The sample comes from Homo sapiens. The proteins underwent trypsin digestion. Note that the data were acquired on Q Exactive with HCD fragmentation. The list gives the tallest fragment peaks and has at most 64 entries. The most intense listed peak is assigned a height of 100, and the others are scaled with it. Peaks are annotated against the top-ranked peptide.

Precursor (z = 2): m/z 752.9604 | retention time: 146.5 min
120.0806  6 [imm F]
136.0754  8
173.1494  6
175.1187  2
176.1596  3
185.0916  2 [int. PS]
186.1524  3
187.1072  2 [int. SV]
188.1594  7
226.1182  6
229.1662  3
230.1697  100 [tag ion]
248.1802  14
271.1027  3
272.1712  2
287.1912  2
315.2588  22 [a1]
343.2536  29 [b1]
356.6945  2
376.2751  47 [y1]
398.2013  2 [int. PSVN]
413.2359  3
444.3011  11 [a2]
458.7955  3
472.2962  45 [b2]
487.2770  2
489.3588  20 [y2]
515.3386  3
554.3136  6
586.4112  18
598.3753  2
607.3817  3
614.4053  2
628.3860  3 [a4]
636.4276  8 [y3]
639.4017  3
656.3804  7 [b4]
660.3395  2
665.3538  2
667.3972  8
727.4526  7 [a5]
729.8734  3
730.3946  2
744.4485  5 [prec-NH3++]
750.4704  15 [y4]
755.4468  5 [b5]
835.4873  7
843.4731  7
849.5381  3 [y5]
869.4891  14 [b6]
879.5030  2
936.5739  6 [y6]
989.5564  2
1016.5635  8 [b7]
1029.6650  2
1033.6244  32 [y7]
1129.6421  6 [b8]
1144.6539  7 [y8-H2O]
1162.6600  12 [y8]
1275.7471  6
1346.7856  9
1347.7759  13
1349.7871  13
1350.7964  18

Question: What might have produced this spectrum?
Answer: (tmt)-IEPSVNFLK(tmt) [high]

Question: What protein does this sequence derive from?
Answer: Vesicular integral-membrane protein VIP36 (LMAN2, Q12907), residues 292 to 300.

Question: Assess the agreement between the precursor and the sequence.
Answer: Taking 752.9606 as the calculated m/z, the error equals -0.3 ppm.

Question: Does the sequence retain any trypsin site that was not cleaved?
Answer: None present.

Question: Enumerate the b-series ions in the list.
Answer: b1, b2, b4, b5, b6, b7 and b8.